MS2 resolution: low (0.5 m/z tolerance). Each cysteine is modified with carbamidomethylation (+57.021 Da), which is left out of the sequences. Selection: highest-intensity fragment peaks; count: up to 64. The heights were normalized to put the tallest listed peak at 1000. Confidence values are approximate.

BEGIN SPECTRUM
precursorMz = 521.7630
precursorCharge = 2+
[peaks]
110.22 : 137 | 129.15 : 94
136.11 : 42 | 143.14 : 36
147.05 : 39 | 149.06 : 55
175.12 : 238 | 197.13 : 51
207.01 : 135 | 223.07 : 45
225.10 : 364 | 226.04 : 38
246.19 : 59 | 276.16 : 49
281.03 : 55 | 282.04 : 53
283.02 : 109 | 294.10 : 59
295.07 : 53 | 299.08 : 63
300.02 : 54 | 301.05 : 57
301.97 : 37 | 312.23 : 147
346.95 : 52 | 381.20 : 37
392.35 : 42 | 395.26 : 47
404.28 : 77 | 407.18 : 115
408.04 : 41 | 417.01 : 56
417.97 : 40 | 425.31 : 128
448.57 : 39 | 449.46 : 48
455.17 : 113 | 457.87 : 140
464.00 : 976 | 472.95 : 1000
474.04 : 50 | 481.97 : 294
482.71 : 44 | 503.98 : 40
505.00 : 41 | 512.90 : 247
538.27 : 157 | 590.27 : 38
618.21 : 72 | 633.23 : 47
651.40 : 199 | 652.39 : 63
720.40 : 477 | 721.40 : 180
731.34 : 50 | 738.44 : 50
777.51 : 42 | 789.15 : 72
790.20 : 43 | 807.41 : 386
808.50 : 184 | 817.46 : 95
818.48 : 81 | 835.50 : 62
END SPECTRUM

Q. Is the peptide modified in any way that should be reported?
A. Yes. To be listed: phosphorylation on S3.

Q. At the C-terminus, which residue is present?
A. R, that is, arginine.

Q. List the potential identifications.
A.
#1 HSS(ph)ILIHR [high, 95%]

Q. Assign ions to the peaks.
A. 175.12 [y(1)] | 197.13 [a(2)] | 207.01 [b(2)-H2O] | 225.10 [b(2)] | 294.10 [b(3)-H3PO4] | 312.23 [y(2)] | 404.28 [y(7)-H3PO4++] | 407.18 [b(4)-H3PO4] | 408.04 [b(4)-H3PO4 iso1] | 425.31 [y(3)] | 472.95 [precursor-H3PO4++] | 512.90 [precursor-H2O++] | 538.27 [y(4)] | 590.27 [a(5)] | 618.21 [b(5)] | 651.40 [y(5)] | 652.39 [y(5) iso1] | 720.40 [y(6)-H3PO4] | 721.40 [y(6)-H3PO4 iso1] | 731.34 [b(6)] | 807.41 [y(7)-H3PO4] | 808.50 [y(7)-H3PO4 iso1] | 818.48 [y(6)]

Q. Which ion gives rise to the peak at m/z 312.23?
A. Peak m/z 312.23 -> y(2): the last 2 residues (HR), charge 1+.

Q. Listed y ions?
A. y1, y2, y3, y4, y5 and y6.

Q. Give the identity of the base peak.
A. The ion at m/z 472.95 is precursor-H3PO4++, corresponding to the whole peptide after loss of phosphoric acid.

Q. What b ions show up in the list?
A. b2, b5 and b6.